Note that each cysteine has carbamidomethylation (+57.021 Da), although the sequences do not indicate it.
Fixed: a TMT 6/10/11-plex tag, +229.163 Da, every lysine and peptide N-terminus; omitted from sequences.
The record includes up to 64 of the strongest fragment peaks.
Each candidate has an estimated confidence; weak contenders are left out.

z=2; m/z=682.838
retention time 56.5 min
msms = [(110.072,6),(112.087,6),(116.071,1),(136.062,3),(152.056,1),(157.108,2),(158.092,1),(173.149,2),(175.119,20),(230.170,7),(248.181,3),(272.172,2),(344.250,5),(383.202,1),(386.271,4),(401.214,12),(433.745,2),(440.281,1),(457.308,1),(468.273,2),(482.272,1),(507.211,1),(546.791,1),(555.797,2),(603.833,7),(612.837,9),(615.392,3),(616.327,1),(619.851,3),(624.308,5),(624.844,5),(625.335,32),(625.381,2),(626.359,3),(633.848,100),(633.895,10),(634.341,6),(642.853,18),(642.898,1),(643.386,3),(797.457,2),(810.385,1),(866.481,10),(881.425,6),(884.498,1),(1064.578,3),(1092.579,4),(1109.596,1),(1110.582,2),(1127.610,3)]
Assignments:
  175.119 y1 +R
  401.214 y3 +PE
  386.271 b1 +R
  457.308 b2 +A
  643.386 b3 +W
  797.457 b5 +PG
  157.108 y1-H2O
  158.092 y1-NH3
  383.202 y3-H2O
  624.308 y6-H3PO4
  810.385 y7-H3PO4
  881.425 y8-H3PO4
  440.281 b2-NH3
  625.381 b3-H2O
  626.359 b3-NH3
  866.481 b6-H3PO4
  433.745 b6-H3PO4(2+)
  482.272 b7-H3PO4(2+)
  1092.579 b8-H3PO4
  546.791 b8-H3PO4(2+)
  615.392 a3
  633.848 p-H3PO4(2+)
  112.087 immonium R-NH3
  230.170 cleaved tag
Sequence: RAWPGS[+79.9663]PER
Conf.: almost certain, 99%
Chemical formula: C54[13C]4H91N17[15N]O18P
Share of listed intensity explained: 60%
Bond coverage: 6 of 8
Protein's organism: Mus musculus
Residues whose order the peaks leave open: P4-G5, P7-E8

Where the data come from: The sample was taken from Mus musculus. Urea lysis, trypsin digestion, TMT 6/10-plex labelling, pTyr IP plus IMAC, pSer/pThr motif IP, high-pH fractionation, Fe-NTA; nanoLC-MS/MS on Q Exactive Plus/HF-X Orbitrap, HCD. The sample: method: TMT labelled, phosphopeptide enrichment, LC-MS/MS. Proteins were cut into peptides with trypsin. Ions fragmented via HCD.